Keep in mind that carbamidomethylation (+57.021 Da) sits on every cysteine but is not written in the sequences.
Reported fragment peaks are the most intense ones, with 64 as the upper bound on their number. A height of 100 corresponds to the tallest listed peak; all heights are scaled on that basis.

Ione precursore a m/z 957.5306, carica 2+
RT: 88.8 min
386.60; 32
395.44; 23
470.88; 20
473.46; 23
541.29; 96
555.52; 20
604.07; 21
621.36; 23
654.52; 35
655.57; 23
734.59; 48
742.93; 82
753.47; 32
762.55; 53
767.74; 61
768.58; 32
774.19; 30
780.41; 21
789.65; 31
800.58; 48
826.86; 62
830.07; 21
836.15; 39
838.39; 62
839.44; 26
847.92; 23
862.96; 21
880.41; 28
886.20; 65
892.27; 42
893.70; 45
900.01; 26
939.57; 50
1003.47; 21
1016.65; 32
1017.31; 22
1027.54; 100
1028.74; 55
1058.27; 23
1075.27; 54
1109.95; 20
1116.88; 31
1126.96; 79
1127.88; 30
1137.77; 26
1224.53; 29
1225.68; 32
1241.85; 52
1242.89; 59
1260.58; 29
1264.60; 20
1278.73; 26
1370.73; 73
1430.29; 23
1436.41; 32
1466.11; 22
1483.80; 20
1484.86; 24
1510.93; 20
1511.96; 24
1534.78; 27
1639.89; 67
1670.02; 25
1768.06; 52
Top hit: MIADLEDVFILLHEKK
Confidence: 0.99
Modified residues: none | Mass error: +7.0 ppm | Observed mass: 1913.047 Da | Order not fixed by the main ion series: A3-D4
Fragment annotation:
m/z 541.29: y4
m/z 621.36: y10++
m/z 654.52: y5
m/z 742.93: y12++
m/z 767.74: y6
m/z 768.58: y6 13C
m/z 880.41: y7
m/z 892.27: y15++
m/z 1016.65: b9-H2O
m/z 1027.54: y8
m/z 1126.96: y9
m/z 1127.88: y9 13C
m/z 1241.85: y10
m/z 1260.58: b11
m/z 1370.73: y11
m/z 1483.80: y12
m/z 1484.86: y12 13C
m/z 1510.93: b13
m/z 1639.89: b14
m/z 1670.02: y14
m/z 1768.06: b15

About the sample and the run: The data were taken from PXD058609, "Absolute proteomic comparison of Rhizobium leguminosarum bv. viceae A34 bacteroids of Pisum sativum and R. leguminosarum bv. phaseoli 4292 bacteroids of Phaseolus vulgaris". Bacteroids purified from nodules, proteins acetone-precipitated, reduced, alkylated, digested with trypsin/Lys-C, spiked with Hi3 Phos B standard; nanoACQUITY UPLC 100 min gradient, LTQ-Orbitrap. Experimental condition: material: root nodule bacteroids. enzyme=trypsin. Spectra were acquired by CID fragmentation; the instrument was LTQ Orbitrap. Low-resolution MS/MS; allow 0.5 m/z on fragment masses.